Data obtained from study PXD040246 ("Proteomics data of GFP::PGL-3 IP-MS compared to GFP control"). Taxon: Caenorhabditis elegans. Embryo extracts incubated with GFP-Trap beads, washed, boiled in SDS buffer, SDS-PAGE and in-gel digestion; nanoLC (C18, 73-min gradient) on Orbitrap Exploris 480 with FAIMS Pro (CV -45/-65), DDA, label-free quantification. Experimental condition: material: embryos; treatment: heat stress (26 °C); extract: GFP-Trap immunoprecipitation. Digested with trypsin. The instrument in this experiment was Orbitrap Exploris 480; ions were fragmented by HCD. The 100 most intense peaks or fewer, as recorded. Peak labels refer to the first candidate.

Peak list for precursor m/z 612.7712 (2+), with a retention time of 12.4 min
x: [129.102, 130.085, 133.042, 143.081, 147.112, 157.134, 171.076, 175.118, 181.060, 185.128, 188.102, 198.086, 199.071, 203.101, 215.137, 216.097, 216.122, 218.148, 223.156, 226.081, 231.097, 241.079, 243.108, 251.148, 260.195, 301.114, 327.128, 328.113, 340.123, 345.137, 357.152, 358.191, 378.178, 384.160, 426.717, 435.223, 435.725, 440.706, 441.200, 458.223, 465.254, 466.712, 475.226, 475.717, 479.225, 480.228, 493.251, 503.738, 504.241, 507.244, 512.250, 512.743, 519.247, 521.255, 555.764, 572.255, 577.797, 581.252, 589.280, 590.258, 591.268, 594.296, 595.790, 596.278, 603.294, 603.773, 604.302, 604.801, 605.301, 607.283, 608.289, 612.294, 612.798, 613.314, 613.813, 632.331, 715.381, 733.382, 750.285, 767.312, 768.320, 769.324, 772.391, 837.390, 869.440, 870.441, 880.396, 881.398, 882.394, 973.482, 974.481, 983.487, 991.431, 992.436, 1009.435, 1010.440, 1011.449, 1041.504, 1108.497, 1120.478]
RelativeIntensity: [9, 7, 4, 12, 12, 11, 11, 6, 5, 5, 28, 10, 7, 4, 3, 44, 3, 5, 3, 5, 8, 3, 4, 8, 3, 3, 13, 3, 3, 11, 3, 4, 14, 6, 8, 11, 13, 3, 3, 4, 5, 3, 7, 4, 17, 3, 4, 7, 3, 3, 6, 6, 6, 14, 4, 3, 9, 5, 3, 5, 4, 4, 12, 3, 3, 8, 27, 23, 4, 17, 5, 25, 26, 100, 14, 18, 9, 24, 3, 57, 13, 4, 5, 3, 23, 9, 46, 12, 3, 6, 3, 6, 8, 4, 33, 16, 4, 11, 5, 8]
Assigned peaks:
mz,ion
767.31,y6
880.40,y7
216.10,b2
1009.44,y8
188.10,a2
479.23,y4
607.28,y5
1010.44,y8 13C
378.18,y3
768.32,y6 13C
327.13,b3-18
881.40,y7 13C
147.11,y1
345.14,b3
198.09,b2-18
129.10,y1-18
231.10,internal TE
991.43,y8-18
199.07,b2-17
130.09,y1-17
384.16,y6^2
218.15,y2
590.26,y5-17
608.29,y5 13C
992.44,y8-18 13C
133.04,imm. C(cam)
769.32,y6 13C2
458.22,b4
203.10,internal TE-28
1011.45,y8 13C2
441.20,b4-17
480.23,y4 13C
328.11,b3-17
750.29,y6-17
440.71,y7^2
882.39,y7 13C2
Suggested sequence: NTELC(+57.02)QTC(+57.02)AK
Confidence: firm, 99%
Molecular formula: C47H81N15O19S2
Calculated mass: 1223.5275 Da
Precursor error: +0.3 ppm
Matched intensity: 43%
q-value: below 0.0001
Source protein: Pre-mRNA-splicing factor RBM22 (rbm-22, Q22412)
Location: 68-77
Taxon: Caenorhabditis elegans
Measured neutral mass: 1223.528 Da
Residues whose order the peaks leave open: N1-T2